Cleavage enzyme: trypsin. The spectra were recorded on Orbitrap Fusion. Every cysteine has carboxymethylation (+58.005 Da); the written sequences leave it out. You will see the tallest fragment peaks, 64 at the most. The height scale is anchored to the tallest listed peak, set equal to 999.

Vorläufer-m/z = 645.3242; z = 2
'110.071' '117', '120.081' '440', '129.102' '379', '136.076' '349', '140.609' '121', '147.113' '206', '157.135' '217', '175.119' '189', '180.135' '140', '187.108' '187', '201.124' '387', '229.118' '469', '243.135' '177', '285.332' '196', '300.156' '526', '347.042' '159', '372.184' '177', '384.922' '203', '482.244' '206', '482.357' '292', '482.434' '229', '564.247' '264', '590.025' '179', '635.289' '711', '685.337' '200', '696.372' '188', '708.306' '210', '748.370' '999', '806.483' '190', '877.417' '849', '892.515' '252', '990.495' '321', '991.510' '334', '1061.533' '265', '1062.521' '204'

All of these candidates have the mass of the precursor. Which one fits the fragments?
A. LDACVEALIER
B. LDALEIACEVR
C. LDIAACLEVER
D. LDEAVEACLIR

B, which is LDALEIACEVR.

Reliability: 99%
Peak assignments:
mz,ion
175.119,y1
201.124,a2
229.118,b2
243.135,int LE
300.156,b3
564.247,y4
635.289,y5
748.370,y6
877.417,y7
990.495,y8
1061.533,y9